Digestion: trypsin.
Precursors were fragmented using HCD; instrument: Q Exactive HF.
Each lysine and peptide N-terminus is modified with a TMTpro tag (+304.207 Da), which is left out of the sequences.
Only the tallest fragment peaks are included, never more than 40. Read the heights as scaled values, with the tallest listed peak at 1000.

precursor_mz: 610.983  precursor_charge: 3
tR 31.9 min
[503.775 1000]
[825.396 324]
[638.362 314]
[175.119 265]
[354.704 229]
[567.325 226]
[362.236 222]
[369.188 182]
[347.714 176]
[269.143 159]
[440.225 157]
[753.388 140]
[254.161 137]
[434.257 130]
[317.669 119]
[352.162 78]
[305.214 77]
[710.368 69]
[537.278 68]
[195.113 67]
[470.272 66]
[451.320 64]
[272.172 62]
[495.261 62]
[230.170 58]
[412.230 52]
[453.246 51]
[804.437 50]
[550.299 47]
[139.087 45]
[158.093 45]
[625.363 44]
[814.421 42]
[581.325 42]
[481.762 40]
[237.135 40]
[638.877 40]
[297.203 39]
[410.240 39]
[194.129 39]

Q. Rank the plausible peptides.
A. EFEDPRDAPPPTR (confidence 99%)

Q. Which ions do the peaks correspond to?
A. 175.119 -> y1 +R, 470.272 -> y4 +PPT, 567.325 -> y5 +P, 638.362 -> y6 +A, 753.388 -> y7 +D, 503.775 -> y9++ +PR, 434.257 -> b1 +E, 581.325 -> b2 +F, 710.368 -> b3 +E, 825.396 -> b4 +D, 158.093 -> y1-NH3, 453.246 -> y4-NH3, 550.299 -> y5-NH3, 495.261 -> y9-NH3++, 195.113 -> internal PP, 254.161 -> internal PR, 369.188 -> internal DPR, 440.225 -> internal PRDA, 537.278 -> internal PRDAP, 305.214 -> cleaved tag